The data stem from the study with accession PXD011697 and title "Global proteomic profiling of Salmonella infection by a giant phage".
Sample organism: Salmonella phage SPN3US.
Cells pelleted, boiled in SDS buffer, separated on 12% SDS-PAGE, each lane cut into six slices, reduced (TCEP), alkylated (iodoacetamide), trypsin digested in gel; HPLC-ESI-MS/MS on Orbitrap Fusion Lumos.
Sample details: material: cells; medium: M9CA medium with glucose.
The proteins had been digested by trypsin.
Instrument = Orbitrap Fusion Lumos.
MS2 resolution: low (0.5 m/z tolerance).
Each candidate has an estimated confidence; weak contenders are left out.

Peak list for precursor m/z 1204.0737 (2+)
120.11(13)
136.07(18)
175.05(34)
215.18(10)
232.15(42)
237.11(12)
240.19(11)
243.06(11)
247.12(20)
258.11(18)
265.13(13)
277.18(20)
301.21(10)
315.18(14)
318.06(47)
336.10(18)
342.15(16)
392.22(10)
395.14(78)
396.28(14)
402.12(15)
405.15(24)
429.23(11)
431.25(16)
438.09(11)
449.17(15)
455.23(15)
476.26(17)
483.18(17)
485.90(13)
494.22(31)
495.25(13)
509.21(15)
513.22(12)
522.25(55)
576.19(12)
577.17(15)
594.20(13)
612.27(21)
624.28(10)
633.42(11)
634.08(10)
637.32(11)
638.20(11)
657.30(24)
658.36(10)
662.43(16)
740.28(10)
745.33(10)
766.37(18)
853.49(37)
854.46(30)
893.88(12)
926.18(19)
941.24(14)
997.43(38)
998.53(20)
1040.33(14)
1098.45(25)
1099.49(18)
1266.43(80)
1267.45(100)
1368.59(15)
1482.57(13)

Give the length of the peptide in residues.
A total of 21 residues.

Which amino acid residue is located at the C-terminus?
Arginine, R.

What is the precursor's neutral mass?
A neutral mass of 2406.133 Da follows from (m/z − 1.00728) × 2.

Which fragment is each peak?
175.05 → y1
232.15 → y2
395.14 → y3
494.22 → y4
657.30 → y5
853.49 → y7
997.43 → y9
1098.45 → y10
1266.43 → y12
265.13 → b2
336.10 → b3
483.18 → b4
612.27 → b5
740.28 → b6
1040.33 → b8
476.26 → y4-H2O
247.12 → b2-H2O
318.06 → b3-H2O
594.20 → b5-H2O
237.11 → a2
455.23 → a4
120.11 → imm F
396.28 → y3 isotope
495.25 → y4 isotope
658.36 → y5 isotope
998.53 → y9 isotope
1099.49 → y10 isotope

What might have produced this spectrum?
YTAFEQWNTPATGSPVYVYGR (confidence 0.99)